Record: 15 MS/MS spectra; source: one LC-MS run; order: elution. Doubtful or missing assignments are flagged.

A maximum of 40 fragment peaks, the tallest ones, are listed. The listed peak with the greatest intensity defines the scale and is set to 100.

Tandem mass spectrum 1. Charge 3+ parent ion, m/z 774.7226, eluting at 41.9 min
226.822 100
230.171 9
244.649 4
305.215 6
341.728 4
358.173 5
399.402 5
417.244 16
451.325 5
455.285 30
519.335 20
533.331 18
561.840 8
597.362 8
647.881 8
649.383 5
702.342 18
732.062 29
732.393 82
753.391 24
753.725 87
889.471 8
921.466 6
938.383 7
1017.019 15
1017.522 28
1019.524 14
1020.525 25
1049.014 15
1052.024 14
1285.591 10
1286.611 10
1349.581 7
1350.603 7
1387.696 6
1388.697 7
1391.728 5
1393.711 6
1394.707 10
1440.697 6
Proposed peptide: (+304.21)-GK(+304.21)DGVGATM(+15.99)DSM(+15.99)DLER
Confidence: 90%
Annotation:
226.822 100 none
230.171 9 none
244.649 4 none
305.215 6 cleaved tag
341.728 4 none
358.173 5 none
399.402 5 none
417.244 16 y3
451.325 5 none
455.285 30 b3++
519.335 20 none
533.331 18 b5++
561.840 8 b6++
597.362 8 b7++
647.881 8 b8++
649.383 5 none
702.342 18 y6-CH4SO
732.062 29 none
732.393 82 none
753.391 24 precursor-CH4SO+++
753.725 87 none
889.471 8 none
921.466 6 none
938.383 7 none
1017.019 15 none
1017.522 28 none
1019.524 14 none
1020.525 25 none
1049.014 15 none
1052.024 14 none
1285.591 10 none
1286.611 10 none
1349.581 7 none
1350.603 7 none
1387.696 6 none
1388.697 7 none
1391.728 5 none
1393.711 6 none
1394.707 10 none
1440.697 6 none

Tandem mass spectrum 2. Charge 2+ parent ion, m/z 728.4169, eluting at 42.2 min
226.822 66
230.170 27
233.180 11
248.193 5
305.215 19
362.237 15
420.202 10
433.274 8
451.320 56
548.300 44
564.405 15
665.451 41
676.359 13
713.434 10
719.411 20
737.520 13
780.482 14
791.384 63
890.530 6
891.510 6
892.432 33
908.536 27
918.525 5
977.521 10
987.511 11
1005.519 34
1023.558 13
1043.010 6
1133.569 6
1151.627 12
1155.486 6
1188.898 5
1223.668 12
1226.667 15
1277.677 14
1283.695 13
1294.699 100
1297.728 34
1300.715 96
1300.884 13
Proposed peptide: (+304.21)-GADQDTIK(+304.21)
Confidence: 99%
Annotation:
226.822 66 none
230.170 27 none
233.180 11 none
248.193 5 none
305.215 19 cleaved tag
362.237 15 b1
420.202 10 none
433.274 8 b2
451.320 56 y1
548.300 44 b3
564.405 15 y2
665.451 41 y3
676.359 13 b4
713.434 10 none
719.411 20 precursor-H2O++
737.520 13 none
780.482 14 y4
791.384 63 b5
890.530 6 y5-H2O
891.510 6 y5-NH3
892.432 33 b6
908.536 27 y5
918.525 5 none
977.521 10 a7
987.511 11 b7-H2O
1005.519 34 b7
1023.558 13 y6
1043.010 6 none
1133.569 6 none
1151.627 12 none
1155.486 6 none
1188.898 5 none
1223.668 12 none
1226.667 15 none
1277.677 14 none
1283.695 13 none
1294.699 100 none
1297.728 34 none
1300.715 96 none
1300.884 13 none

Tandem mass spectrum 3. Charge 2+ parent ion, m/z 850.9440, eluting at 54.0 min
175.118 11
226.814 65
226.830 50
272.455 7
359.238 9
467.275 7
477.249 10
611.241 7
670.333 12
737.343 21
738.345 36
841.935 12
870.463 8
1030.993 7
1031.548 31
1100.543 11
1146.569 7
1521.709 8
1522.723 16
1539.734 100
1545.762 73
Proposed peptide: (+304.21)-SYDSLTENQALR
Confidence: 99%
Annotation:
175.118 11 y1
226.814 65 none
226.830 50 none
272.455 7 none
359.238 9 y3
467.275 7 none
477.249 10 none
611.241 7 none
670.333 12 b3
737.343 21 none
738.345 36 none
841.935 12 precursor-H2O++
870.463 8 b5
1030.993 7 none
1031.548 31 y9
1100.543 11 b7
1146.569 7 y10
1521.709 8 none
1522.723 16 none
1539.734 100 none
1545.762 73 none

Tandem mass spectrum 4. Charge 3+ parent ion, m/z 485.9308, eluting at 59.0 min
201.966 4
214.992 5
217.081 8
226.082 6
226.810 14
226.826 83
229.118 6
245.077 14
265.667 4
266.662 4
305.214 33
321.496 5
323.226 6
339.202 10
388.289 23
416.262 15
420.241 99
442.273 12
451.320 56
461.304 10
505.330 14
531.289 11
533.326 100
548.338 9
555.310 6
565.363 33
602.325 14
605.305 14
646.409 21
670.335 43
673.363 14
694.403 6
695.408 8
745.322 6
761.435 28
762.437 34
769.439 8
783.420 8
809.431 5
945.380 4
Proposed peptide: (+304.21)-SYDIAADIQR
Confidence: 90%
Annotation:
201.966 4 none
214.992 5 none
217.081 8 none
226.082 6 none
226.810 14 none
226.826 83 none
229.118 6 none
245.077 14 none
265.667 4 none
266.662 4 none
305.214 33 cleaved tag
321.496 5 none
323.226 6 none
339.202 10 none
388.289 23 none
416.262 15 y3
420.241 99 none
442.273 12 none
451.320 56 none
461.304 10 none
505.330 14 none
531.289 11 y4
533.326 100 none
548.338 9 none
555.310 6 b2
565.363 33 none
602.325 14 y5
605.305 14 none
646.409 21 none
670.335 43 b3
673.363 14 y6
694.403 6 none
695.408 8 none
745.322 6 none
761.435 28 none
762.437 34 none
769.439 8 none
783.420 8 b4
809.431 5 none
945.380 4 none

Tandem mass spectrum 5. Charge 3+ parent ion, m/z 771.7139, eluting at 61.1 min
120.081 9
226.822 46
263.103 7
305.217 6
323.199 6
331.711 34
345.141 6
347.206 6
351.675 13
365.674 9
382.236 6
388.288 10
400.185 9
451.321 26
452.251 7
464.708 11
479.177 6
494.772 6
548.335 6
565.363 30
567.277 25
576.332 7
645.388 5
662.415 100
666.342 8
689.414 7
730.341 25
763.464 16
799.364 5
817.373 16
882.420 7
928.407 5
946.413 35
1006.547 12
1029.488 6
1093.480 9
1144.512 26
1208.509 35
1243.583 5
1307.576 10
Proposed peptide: (+304.21)-M(+15.99)DYSEFDVGGETPNK(+304.21)
Confidence: 99%
Annotation:
120.081 9 immonium F
226.822 46 none
263.103 7 internal FD
305.217 6 cleaved tag
323.199 6 y3-NH3++
331.711 34 y3++
345.141 6 internal GGET
347.206 6 none
351.675 13 none
365.674 9 none
382.236 6 y4++
388.288 10 none
400.185 9 none
451.321 26 y1
452.251 7 b1
464.708 11 none
479.177 6 internal SEFD
494.772 6 y7-H2O++
548.335 6 y2-NH3
565.363 30 y2
567.277 25 b2
576.332 7 none
645.388 5 y3-NH3
662.415 100 y3
666.342 8 b3-CH4SO
689.414 7 none
730.341 25 b3
763.464 16 y4
799.364 5 b4-H2O
817.373 16 b4
882.420 7 b5-CH4SO
928.407 5 b5-H2O
946.413 35 b5
1006.547 12 y7
1029.488 6 b6-CH4SO
1093.480 9 b6
1144.512 26 b7-CH4SO
1208.509 35 b7
1243.583 5 b8-CH4SO
1307.576 10 b8

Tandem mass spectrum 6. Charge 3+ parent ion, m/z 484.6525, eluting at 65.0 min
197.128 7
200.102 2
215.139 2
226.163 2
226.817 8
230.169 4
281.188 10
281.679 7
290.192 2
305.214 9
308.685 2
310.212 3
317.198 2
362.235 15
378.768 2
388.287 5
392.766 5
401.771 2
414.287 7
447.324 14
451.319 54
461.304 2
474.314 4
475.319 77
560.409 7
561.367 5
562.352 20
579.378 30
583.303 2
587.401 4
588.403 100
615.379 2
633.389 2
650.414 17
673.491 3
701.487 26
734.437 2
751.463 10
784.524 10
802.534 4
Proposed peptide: (+304.21)-GIILTAQK(+304.21)
Confidence: 99%
Annotation:
197.128 7 internal LT-H2O
200.102 2 internal AQ
215.139 2 internal LT
226.163 2 y1++
226.817 8 none
230.169 4 none
281.188 10 none
281.679 7 y2-NH3++
290.192 2 y2++
305.214 9 cleaved tag
308.685 2 none
310.212 3 none
317.198 2 y3-NH3++
362.235 15 b1
378.768 2 none
388.287 5 none
392.766 5 none
401.771 2 none
414.287 7 none
447.324 14 a2
451.319 54 y1
461.304 2 none
474.314 4 none
475.319 77 b2
560.409 7 a3
561.367 5 y2-H2O
562.352 20 y2-NH3
579.378 30 y2
583.303 2 none
587.401 4 none
588.403 100 b3
615.379 2 none
633.389 2 y3-NH3
650.414 17 y3
673.491 3 a4
701.487 26 b4
734.437 2 y4-NH3
751.463 10 y4
784.524 10 b5-H2O
802.534 4 b5

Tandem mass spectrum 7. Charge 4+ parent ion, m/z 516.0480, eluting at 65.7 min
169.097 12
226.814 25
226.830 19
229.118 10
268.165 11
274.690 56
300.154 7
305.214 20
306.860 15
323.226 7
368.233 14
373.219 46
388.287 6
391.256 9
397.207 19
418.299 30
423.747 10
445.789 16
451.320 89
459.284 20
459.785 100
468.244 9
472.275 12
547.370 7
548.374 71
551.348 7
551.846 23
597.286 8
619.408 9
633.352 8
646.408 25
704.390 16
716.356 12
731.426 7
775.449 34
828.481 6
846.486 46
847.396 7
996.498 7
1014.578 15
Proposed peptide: (+304.21)-LVEEAPAVEAEAPK(+304.21)
Confidence: 99%
Annotation:
169.097 12 internal AP
226.814 25 none
226.830 19 none
229.118 10 internal VE
268.165 11 internal PAV
274.690 56 y2++
300.154 7 internal AVE
305.214 20 cleaved tag
306.860 15 none
323.226 7 none
368.233 14 none
373.219 46 none
388.287 6 none
391.256 9 none
397.207 19 internal PAVE
418.299 30 b1
423.747 10 none
445.789 16 none
451.320 89 y1
459.284 20 none
459.785 100 none
468.244 9 internal PAVEA
472.275 12 none
547.370 7 none
548.374 71 y2
551.348 7 none
551.846 23 none
597.286 8 internal PAVEAE
619.408 9 y3
633.352 8 none
646.408 25 b3
704.390 16 none
716.356 12 none
731.426 7 y4-NH3
775.449 34 b4
828.481 6 b5-H2O
846.486 46 b5
847.396 7 none
996.498 7 none
1014.578 15 b7

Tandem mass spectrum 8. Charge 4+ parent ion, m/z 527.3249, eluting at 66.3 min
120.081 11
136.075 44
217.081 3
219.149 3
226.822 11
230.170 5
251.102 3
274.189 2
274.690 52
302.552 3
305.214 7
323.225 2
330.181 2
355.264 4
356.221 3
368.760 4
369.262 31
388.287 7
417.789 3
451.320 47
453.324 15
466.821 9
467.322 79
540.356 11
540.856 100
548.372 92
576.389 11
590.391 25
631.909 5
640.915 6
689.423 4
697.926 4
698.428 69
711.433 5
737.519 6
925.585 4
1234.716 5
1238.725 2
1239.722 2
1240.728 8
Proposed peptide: (+304.21)-K(+304.21)PVFVTDYPK(+304.21)
Confidence: 99%
Annotation:
120.081 11 immonium F
136.075 44 immonium Y
217.081 3 internal TD
219.149 3 none
226.822 11 none
230.170 5 none
251.102 3 none
274.189 2 none
274.690 52 y2++
302.552 3 none
305.214 7 cleaved tag
323.225 2 none
330.181 2 none
355.264 4 none
356.221 3 y3++
368.760 4 none
369.262 31 b1++
388.287 7 none
417.789 3 b2++
451.320 47 y1
453.324 15 none
466.821 9 none
467.322 79 b3++
540.356 11 none
540.856 100 b4++
548.372 92 y2
576.389 11 none
590.391 25 b5++
631.909 5 b6-H2O++
640.915 6 b6++
689.423 4 b7-H2O++
697.926 4 none
698.428 69 b7++
711.433 5 y3
737.519 6 b1
925.585 4 none
1234.716 5 none
1238.725 2 none
1239.722 2 none
1240.728 8 none

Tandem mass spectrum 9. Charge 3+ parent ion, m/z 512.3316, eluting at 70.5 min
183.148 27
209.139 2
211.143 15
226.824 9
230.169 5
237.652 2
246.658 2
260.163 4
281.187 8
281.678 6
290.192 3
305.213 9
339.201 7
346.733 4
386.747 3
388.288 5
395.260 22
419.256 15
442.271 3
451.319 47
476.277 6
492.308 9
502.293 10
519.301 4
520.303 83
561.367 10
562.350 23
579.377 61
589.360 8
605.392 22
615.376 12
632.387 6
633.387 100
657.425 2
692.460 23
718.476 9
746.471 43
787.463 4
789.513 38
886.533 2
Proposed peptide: (+304.21)-NTLIPLQK(+304.21)
Confidence: 99%
Annotation:
183.148 27 internal IP-CO
209.139 2 none
211.143 15 internal IP
226.824 9 none
230.169 5 none
237.652 2 none
246.658 2 none
260.163 4 none
281.187 8 none
281.678 6 y2-NH3++
290.192 3 y2++
305.213 9 cleaved tag
339.201 7 internal PLQ
346.733 4 y3++
386.747 3 y4-NH3++
388.288 5 none
395.260 22 y4++
419.256 15 b1
442.271 3 none
451.319 47 y1
476.277 6 none
492.308 9 a2
502.293 10 b2-H2O
519.301 4 none
520.303 83 b2
561.367 10 y2-H2O
562.350 23 y2-NH3
579.377 61 y2
589.360 8 none
605.392 22 a3
615.376 12 b3-H2O
632.387 6 none
633.387 100 b3
657.425 2 none
692.460 23 y3
718.476 9 a4
746.471 43 b4
787.463 4 none
789.513 38 y4
886.533 2 none

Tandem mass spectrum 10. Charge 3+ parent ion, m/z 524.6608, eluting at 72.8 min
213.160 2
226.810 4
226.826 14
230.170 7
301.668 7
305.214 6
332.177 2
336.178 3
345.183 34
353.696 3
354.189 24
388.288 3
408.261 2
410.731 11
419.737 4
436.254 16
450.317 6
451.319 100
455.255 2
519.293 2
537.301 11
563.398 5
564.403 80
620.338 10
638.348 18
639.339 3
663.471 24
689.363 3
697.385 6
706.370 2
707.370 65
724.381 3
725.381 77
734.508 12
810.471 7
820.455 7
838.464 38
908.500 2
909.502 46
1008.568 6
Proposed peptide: (+304.21)-MTTSLAVIK(+304.21)
Confidence: 99%
Annotation:
213.160 2 internal VI
226.810 4 none
226.826 14 none
230.170 7 none
301.668 7 none
305.214 6 cleaved tag
332.177 2 none
336.178 3 none
345.183 34 none
353.696 3 none
354.189 24 none
388.288 3 none
408.261 2 a1
410.731 11 none
419.737 4 none
436.254 16 b1
450.317 6 none
451.319 100 y1
455.255 2 none
519.293 2 b2-H2O
537.301 11 b2
563.398 5 none
564.403 80 y2
620.338 10 b3-H2O
638.348 18 b3
639.339 3 none
663.471 24 y3
689.363 3 none
697.385 6 a4
706.370 2 none
707.370 65 b4-H2O
724.381 3 none
725.381 77 b4
734.508 12 y4
810.471 7 a5
820.455 7 b5-H2O
838.464 38 b5
908.500 2 none
909.502 46 b6
1008.568 6 b7

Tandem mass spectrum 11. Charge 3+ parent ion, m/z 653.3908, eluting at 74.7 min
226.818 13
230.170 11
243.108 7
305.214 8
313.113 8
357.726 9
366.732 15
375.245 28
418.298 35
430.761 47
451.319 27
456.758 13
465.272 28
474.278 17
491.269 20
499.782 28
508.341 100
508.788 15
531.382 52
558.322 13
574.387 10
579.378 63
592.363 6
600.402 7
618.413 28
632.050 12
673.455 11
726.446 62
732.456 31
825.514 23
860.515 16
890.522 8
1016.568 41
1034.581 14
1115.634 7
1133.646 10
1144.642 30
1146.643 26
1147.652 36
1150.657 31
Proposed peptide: (+304.21)-ILSNQSSVVFAGK(+304.21)
Confidence: 99%
Annotation:
226.818 13 none
230.170 11 none
243.108 7 internal NQ
305.214 8 cleaved tag
313.113 8 none
357.726 9 none
366.732 15 none
375.245 28 none
418.298 35 b1
430.761 47 none
451.319 27 y1
456.758 13 none
465.272 28 none
474.278 17 none
491.269 20 none
499.782 28 none
508.341 100 y2
508.788 15 none
531.382 52 b2
558.322 13 none
574.387 10 none
579.378 63 y3
592.363 6 none
600.402 7 b3-H2O
618.413 28 b3
632.050 12 none
673.455 11 none
726.446 62 y4
732.456 31 b4
825.514 23 y5
860.515 16 b5
890.522 8 none
1016.568 41 b7-H2O
1034.581 14 b7
1115.634 7 b8-H2O
1133.646 10 b8
1144.642 30 none
1146.643 26 none
1147.652 36 none
1150.657 31 none

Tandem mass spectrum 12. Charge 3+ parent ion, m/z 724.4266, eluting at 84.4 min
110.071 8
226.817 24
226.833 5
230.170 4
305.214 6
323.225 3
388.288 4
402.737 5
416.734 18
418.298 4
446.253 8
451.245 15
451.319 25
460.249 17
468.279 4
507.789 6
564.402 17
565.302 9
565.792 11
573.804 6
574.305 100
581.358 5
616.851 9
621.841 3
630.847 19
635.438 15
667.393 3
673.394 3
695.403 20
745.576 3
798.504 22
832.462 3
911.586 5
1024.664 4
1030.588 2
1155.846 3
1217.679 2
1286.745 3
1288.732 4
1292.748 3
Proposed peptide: (+304.21)-YINHSIDLIYAIK(+304.21)
Confidence: 99%
Annotation:
110.071 8 immonium H
226.817 24 none
226.833 5 none
230.170 4 none
305.214 6 cleaved tag
323.225 3 none
388.288 4 none
402.737 5 none
416.734 18 b4++
418.298 4 none
446.253 8 none
451.245 15 b5-H2O++
451.319 25 y1
460.249 17 b5++
468.279 4 b1
507.789 6 b6-H2O++
564.402 17 y2
565.302 9 b7-H2O++
565.792 11 b7-NH3++
573.804 6 none
574.305 100 b7++
581.358 5 b2
616.851 9 none
621.841 3 b8-H2O++
630.847 19 b8++
635.438 15 y3
667.393 3 none
673.394 3 none
695.403 20 b3
745.576 3 none
798.504 22 y4
832.462 3 b4
911.586 5 y5
1024.664 4 y6
1030.588 2 none
1155.846 3 none
1217.679 2 none
1286.745 3 none
1288.732 4 none
1292.748 3 none

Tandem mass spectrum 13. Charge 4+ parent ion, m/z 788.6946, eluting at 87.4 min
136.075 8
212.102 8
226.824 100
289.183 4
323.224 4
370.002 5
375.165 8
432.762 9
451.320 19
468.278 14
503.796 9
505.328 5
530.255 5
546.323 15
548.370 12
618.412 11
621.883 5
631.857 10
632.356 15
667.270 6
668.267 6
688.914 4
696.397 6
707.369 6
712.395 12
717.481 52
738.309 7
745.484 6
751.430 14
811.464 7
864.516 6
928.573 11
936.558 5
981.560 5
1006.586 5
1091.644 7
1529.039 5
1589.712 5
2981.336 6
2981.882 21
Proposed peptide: (+304.21)-LFGEIAAANALSDVYAM(+15.99)GGK(+304.21)PK(+304.21)
Confidence: 60%
Runners-up: other [40%]
Annotation:
136.075 8 immonium Y
212.102 8 none
226.824 100 none
289.183 4 none
323.224 4 none
370.002 5 none
375.165 8 none
432.762 9 none
451.320 19 y1
468.278 14 none
503.796 9 none
505.328 5 none
530.255 5 none
546.323 15 none
548.370 12 y2
618.412 11 none
621.883 5 none
631.857 10 none
632.356 15 none
667.270 6 none
668.267 6 none
688.914 4 none
696.397 6 none
707.369 6 none
712.395 12 none
717.481 52 none
738.309 7 none
745.484 6 none
751.430 14 b4
811.464 7 none
864.516 6 b5
928.573 11 none
936.558 5 none
981.560 5 none
1006.586 5 b7
1091.644 7 none
1529.039 5 none
1589.712 5 none
2981.336 6 none
2981.882 21 none

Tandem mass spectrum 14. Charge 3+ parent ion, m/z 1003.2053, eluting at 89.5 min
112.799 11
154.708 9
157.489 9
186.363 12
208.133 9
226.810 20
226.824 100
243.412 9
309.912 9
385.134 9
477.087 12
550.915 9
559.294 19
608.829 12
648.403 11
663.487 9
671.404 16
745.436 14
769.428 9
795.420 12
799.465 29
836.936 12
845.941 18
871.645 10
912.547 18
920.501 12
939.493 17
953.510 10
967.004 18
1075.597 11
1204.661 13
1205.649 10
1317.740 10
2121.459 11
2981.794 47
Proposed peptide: (+304.21)-SSNVDLNTVFAHTIEYIGAGYK(+304.21)
Confidence: 90%
Annotation:
112.799 11 none
154.708 9 none
157.489 9 none
186.363 12 none
208.133 9 none
226.810 20 none
226.824 100 none
243.412 9 none
309.912 9 none
385.134 9 none
477.087 12 none
550.915 9 none
559.294 19 none
608.829 12 none
648.403 11 none
663.487 9 none
671.404 16 y3
745.436 14 none
769.428 9 y11-H2O++
795.420 12 b12++
799.465 29 y5
836.936 12 b13-H2O++
845.941 18 b13++
871.645 10 none
912.547 18 y6
920.501 12 b6
939.493 17 none
953.510 10 none
967.004 18 b15++
1075.597 11 none
1204.661 13 y8
1205.649 10 none
1317.740 10 y9
2121.459 11 none
2981.794 47 none

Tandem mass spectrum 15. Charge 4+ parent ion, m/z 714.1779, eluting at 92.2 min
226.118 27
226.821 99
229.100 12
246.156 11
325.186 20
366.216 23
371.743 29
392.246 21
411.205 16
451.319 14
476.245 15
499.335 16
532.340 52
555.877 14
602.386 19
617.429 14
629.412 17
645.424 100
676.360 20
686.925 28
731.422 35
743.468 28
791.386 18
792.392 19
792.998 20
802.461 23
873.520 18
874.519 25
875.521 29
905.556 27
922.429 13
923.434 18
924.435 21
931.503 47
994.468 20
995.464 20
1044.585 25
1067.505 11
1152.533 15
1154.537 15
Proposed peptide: (+304.21)-SPLEAELPQVLDFLNK(+304.21)K(+304.21)
Confidence: 99%
Annotation:
226.118 27 none
226.821 99 none
229.100 12 none
246.156 11 none
325.186 20 internal PQV
366.216 23 none
371.743 29 none
392.246 21 b1
411.205 16 none
451.319 14 y1
476.245 15 none
499.335 16 y3++
532.340 52 none
555.877 14 y4++
602.386 19 b3
617.429 14 none
629.412 17 y5++
645.424 100 none
676.360 20 none
686.925 28 y6++
731.422 35 b4
743.468 28 y7++
791.386 18 none
792.392 19 none
792.998 20 y8++
802.461 23 b5
873.520 18 none
874.519 25 none
875.521 29 none
905.556 27 y10++
922.429 13 none
923.434 18 none
924.435 21 none
931.503 47 b6
994.468 20 none
995.464 20 none
1044.585 25 b7
1067.505 11 none
1152.533 15 none
1154.537 15 none
Likely interfering peptide: (+304.21)-LNIPMLSAAMDTVTEAR (3+, m/z 713.05): y2 246.16, y4 476.25, b2 532.34, b3 645.42, y6 676.36, y7 791.39, b5 873.52, y8 922.43

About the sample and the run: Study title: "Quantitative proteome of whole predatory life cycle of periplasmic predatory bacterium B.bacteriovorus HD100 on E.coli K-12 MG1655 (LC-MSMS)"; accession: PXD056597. The biological material was derived from Bdellovibrio bacteriovorus HD100. Experimental condition: strain: HD100 and K-12 MG1655; material: cell pellet; genotype: wild type; medium: Ca/HEPES buffer. Proteolytic enzyme: trypsin. Instrument used: Orbitrap Fusion Lumos.